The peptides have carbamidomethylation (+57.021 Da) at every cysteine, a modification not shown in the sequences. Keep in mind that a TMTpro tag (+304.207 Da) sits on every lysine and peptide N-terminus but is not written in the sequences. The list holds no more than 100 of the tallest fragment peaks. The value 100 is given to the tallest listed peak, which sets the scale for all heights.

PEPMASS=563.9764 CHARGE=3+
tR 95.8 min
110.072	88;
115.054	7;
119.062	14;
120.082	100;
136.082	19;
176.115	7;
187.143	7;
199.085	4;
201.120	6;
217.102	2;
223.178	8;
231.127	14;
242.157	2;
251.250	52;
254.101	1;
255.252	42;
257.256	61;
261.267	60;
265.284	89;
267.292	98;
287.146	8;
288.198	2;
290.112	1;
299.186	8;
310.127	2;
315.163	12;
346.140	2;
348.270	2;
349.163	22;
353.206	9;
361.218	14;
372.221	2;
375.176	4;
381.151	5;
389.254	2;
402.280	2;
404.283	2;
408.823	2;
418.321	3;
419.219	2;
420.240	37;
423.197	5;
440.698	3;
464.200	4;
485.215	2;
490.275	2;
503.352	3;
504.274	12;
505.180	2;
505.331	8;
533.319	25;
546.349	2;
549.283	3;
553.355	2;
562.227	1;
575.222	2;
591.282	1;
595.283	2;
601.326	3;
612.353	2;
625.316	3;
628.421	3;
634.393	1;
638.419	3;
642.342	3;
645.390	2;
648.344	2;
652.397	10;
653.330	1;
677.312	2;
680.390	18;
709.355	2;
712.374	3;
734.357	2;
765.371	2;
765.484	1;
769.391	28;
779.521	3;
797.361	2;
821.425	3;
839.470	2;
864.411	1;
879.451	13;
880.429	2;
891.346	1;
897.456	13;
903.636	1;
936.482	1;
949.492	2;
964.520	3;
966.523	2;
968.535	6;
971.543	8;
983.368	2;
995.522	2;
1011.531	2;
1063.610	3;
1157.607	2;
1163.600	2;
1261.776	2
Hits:
- DLFLQGAHDTIR	very strong, 99%
PTMs: only the fixed ones | Chemical formula: C69[13C]7H121N19[15N]2O22 | Theoretical neutral mass: 1688.9171 Da | Explained intensity: 35% | Measured neutral mass: 1688.907 Da
Peak annotations:
  288.20 y2
  389.25 y3
  504.27 y4
  712.37 y6
  769.39 y7
  897.46 y8
  1157.61 y10
  420.24 b1
  533.32 b2
  680.39 b3
  372.22 y3-NH3
  879.45 y8-H2O
  880.43 y8-NH3
  642.34 b9-H2O(2+)
  505.33 a2
  652.40 a3
  381.15 int. GAHD
  110.07 immonium H
  120.08 immonium F

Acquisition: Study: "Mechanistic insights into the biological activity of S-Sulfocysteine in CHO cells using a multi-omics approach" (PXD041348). The biological material was derived from Cricetulus griseus. Sample conditions: run type: fraction series; strain: CHO-K1 GS; material: cells; extract: tryptic peptides, high pH reversed-phase fraction; fraction: fraction 3. Proteins were cut into peptides with trypsin. Instrument | timsTOF Pro.